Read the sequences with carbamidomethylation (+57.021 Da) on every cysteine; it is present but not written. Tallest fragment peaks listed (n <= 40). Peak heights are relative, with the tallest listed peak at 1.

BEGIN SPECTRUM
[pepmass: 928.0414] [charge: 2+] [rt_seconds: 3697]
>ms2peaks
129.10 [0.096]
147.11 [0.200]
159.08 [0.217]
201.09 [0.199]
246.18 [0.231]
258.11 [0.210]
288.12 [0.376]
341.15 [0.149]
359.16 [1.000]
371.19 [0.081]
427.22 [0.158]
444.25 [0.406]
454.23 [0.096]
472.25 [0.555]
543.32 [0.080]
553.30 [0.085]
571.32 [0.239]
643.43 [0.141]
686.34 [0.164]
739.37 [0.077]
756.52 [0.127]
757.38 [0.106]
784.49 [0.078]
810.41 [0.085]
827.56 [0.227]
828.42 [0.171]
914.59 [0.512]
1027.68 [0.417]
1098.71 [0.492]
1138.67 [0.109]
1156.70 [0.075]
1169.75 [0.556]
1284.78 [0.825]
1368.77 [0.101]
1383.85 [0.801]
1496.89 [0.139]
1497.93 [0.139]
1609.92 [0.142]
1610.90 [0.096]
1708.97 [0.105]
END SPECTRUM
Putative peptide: TGEAIVDAALSALRQLVK
Reliability: 0.99
Share of listed intensity explained: 92% | Cleavages seen: 15 of 17 | Source protein: Protein disulfide-isomerase A6 (PDIA6, Q15084) | Organism: Homo sapiens | Measured neutral mass: 1854.068 Da | Residues whose order the peaks leave open: T1-G2, Q15-L16
Peak identities:
mz,ion
147.11,y1
246.18,y2
643.43,y5
756.52,y6
827.56,y7
914.59,y8
1027.68,y9
1098.71,y10
1169.75,y11
1284.78,y12
1383.85,y13
784.49,y15 2+
159.08,b2
288.12,b3
359.16,b4
472.25,b5
571.32,b6
686.34,b7
757.38,b8
828.42,b9
1368.77,b14
1609.92,b16
1708.97,b17
129.10,y1-H2O
341.15,b4-H2O
454.23,b5-H2O
553.30,b6-H2O
739.37,b8-H2O
810.41,b9-H2O
444.25,a5
543.32,a6
201.09,int(EA)
258.11,int(GEA)

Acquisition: The analysed material came from Homo sapiens. The peptides come from proteins digested with trypsin. The fragments were produced by HCD.